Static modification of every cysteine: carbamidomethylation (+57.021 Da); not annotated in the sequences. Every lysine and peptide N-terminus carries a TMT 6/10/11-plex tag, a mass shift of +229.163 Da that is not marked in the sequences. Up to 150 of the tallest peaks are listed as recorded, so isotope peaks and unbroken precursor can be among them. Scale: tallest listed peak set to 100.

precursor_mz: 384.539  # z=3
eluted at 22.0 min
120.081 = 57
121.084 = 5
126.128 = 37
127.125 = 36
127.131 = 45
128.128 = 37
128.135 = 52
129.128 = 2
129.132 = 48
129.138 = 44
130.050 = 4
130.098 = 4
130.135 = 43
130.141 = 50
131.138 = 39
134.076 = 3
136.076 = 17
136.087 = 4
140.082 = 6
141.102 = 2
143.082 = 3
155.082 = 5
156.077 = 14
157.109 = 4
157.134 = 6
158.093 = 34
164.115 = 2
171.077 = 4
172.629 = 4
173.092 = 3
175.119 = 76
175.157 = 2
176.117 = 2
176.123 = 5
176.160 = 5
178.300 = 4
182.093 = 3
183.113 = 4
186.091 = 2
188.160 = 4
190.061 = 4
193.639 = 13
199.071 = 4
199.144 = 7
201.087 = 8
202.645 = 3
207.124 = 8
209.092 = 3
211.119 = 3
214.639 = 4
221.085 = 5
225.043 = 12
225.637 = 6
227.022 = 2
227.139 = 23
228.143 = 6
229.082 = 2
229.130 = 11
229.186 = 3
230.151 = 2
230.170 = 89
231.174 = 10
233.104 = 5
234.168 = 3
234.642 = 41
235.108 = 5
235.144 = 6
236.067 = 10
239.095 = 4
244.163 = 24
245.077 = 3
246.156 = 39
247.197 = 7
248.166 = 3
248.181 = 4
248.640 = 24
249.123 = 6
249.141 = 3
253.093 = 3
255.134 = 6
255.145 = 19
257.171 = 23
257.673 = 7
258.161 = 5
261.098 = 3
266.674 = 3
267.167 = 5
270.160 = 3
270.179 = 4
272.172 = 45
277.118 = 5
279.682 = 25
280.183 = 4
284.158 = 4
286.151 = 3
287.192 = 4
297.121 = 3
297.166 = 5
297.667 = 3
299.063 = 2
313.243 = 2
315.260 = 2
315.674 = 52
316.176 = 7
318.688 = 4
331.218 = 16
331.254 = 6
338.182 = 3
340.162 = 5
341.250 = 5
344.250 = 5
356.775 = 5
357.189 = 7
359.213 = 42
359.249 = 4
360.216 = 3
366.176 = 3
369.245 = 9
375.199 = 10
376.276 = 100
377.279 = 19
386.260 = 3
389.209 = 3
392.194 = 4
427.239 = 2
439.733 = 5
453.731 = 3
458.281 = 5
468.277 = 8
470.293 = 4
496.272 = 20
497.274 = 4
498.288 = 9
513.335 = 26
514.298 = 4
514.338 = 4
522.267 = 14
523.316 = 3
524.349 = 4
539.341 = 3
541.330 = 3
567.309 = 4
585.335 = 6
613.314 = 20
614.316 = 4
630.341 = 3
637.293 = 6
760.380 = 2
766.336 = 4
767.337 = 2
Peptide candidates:
#1 REDFEAR (near certain)
Modified residues: only the fixed ones
Chemical formula: C46[13C]4H79N14[15N]O16
Monoisotopic mass: 1150.5934 Da
Observed mass: 1150.595 Da
Peak identities: 120.081 -> imm F, 121.084 -> imm F iso1, 126.128 -> tag reporter, 127.125 -> tag reporter, 127.131 -> tag reporter, 128.128 -> tag reporter, 128.135 -> tag reporter, 129.128 -> tag reporter, 129.132 -> tag reporter, 129.138 -> tag reporter, 130.135 -> tag reporter, 130.141 -> tag reporter, 131.138 -> tag reporter, 157.109 -> y1-H2O+, 158.093 -> y1-NH3+, 175.119 -> y1+, 176.123 -> y1+ iso1, 193.639 -> b1++, 229.130 -> y2-NH3+, 230.170 -> intact tag, 231.174 -> intact tag iso1, 246.156 -> y2+, 258.161 -> b2++, 315.674 -> b3++, 316.176 -> b3++ iso1, 357.189 -> y3-H2O+, 375.199 -> y3+, 389.209 -> b4++, 453.731 -> b5++, 498.288 -> b2-NH3+, 522.267 -> y4+, 613.314 -> b3-NH3+, 614.316 -> b3-NH3+ iso1, 630.341 -> b3+, 637.293 -> y5+, 760.380 -> b4-NH3+, 766.336 -> y6+, 767.337 -> y6+ iso1

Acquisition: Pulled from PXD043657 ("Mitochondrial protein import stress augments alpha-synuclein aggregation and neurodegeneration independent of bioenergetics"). Material from Mus musculus was analysed. Cleaved with trypsin. Run on Orbitrap Fusion Lumos.